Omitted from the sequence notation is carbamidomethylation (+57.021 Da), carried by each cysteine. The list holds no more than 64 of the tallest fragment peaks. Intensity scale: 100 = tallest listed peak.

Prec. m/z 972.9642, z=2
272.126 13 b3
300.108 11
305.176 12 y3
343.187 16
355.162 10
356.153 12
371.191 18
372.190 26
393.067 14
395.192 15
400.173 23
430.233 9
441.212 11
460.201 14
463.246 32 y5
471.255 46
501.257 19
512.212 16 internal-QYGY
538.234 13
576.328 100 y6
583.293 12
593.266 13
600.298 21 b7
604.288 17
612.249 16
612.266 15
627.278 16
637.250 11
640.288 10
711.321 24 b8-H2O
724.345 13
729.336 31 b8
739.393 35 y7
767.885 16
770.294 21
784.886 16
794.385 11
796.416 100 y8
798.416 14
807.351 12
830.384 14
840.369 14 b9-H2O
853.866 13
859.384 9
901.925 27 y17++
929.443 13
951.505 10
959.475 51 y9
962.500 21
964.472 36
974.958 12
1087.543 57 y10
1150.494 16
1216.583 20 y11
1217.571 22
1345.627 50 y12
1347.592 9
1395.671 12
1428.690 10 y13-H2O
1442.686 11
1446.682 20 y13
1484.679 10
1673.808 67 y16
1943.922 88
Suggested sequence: AAEAGVTEEQYGYLGTSAK (0.99)
Modified residues: none | Chemical formula: C84H129N21O32 | Mass error: +1.3 ppm | Backbone bonds with an ion: 12 of 18 | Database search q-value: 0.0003 | Protein's organism: Mus musculus | Measured neutral mass: 1943.914 Da | Order not shown by the fragments: A4-V6, G15-T16, S17-K19

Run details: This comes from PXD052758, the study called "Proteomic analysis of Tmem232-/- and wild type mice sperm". The origin of the sample is Mus musculus. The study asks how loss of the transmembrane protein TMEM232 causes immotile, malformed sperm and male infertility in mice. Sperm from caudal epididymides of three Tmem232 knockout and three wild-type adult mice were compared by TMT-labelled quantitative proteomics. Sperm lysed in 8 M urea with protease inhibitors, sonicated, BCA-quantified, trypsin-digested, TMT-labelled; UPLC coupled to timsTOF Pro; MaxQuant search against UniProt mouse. Conditions of this sample: material: sperm from caudal epididymis; time: 8 weeks old; multiplexed genotypes: Tmem232 knockout and wild type. The peptides result from digestion with trypsin. Measured on timsTOF Pro. Multiply charged fragments may be listed at their singly charged m/z, since the data were charge-deconvoluted.